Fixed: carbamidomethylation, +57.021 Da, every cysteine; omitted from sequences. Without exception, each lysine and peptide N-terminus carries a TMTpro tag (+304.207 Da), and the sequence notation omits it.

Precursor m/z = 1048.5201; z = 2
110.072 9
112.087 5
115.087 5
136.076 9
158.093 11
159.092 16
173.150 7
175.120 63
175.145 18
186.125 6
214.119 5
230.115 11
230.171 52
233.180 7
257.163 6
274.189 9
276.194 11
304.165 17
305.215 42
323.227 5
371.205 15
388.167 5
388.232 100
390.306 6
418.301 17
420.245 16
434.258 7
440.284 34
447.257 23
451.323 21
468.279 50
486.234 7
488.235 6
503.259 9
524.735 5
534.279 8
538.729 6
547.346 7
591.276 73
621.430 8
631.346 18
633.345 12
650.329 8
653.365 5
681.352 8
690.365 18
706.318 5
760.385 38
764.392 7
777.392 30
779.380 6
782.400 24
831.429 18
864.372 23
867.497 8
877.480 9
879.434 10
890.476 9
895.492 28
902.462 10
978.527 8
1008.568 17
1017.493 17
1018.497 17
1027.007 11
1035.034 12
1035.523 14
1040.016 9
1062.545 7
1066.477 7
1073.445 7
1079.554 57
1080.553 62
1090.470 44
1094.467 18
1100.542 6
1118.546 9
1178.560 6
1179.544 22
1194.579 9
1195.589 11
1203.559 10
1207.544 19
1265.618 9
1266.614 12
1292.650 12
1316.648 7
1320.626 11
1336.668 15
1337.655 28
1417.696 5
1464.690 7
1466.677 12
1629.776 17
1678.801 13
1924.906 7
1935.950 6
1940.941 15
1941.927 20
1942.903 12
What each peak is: 112.087 -> R-NH3 immonium | 136.076 -> Y immonium | 158.093 -> y1-NH3 | 175.120 -> y1 | 257.163 -> y2-NH3 | 274.189 -> y2 | 305.215 -> whole tag | 371.205 -> y3-NH3 | 388.232 -> y3 | 440.284 -> a1 | 468.279 -> b1 | 486.234 -> y4-NH3 | 503.259 -> y4 | 631.346 -> b2 | 650.329 -> y5 | 760.385 -> b3 | 831.429 -> b4 | 879.434 -> y7 | 902.462 -> b5 | 1017.493 -> b6 | 1018.497 -> b6 13C | 1040.016 -> prec-NH3++ | 1079.554 -> y9 | 1080.553 -> y9 13C | 1118.546 -> b7 | 1194.579 -> y10 | 1195.589 -> y10 13C | 1265.618 -> y11 | 1266.614 -> y11 13C
Best hit: YYEAADTVTQFDNVR (99%)
Theoretical neutral mass: 2095.0183 Da
Mass error: +3.5 ppm
Bonds covered: 13 of 14
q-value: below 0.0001
From protein: SWI/SNF complex subunit SMARCC2 (Smarcc2, Q6PDG5)
Measured neutral mass: 2095.026 Da
Residues whose order the peaks leave open: T9-Q10

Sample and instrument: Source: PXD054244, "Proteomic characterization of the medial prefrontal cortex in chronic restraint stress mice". Sample from Mus musculus. Conditions of this sample: material: medial prefrontal cortex. The protease used was trypsin. For these measurements the instrument was Orbitrap Fusion Lumos.